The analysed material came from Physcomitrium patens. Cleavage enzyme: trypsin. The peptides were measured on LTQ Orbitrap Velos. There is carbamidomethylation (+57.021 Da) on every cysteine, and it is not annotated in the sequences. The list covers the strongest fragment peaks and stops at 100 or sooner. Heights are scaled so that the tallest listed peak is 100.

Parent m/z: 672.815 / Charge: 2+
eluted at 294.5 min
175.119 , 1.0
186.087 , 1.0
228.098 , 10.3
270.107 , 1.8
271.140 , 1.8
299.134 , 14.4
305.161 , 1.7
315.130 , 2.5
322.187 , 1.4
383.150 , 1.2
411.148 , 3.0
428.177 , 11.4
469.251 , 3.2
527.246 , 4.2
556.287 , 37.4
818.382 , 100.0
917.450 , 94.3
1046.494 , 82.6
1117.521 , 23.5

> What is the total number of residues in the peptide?
11 residues long.

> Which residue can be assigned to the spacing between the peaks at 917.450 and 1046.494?
The gap amounts to 129.044; the matching residue is glutamate (E) at residue mass 129.043.

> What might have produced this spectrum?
{"[Acetyl]-ANAEVFDSFFR": "99%"}

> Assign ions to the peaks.
818.382 -> y6 | 917.450 -> y7 | 1046.494 -> y8 | 556.287 -> y4 | 1117.521 -> y9 | 299.134 -> b3 | 428.177 -> b4 | 228.098 -> b2 | 527.246 -> b5 | 469.251 -> y3 | 411.148 -> b4-NH3 | 315.130 -> NAE internal | 271.140 -> a3 | 305.161 -> y2-NH3 | 322.187 -> y2 | 186.087 -> NA internal | 175.119 -> y1

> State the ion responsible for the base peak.
That's y6 at m/z 818.382, in other words the last 6 residues (FDSFFR), charge 1+.

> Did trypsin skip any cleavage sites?
Zero.

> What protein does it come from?
Uncharacterized protein (LOC112285501, A0A2K1L846), residues 2 to 12; the same sequence is also encoded elsewhere (other genes: 1).

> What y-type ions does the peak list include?
y1, y2, y3, y4, y6, y7, y8 and y9.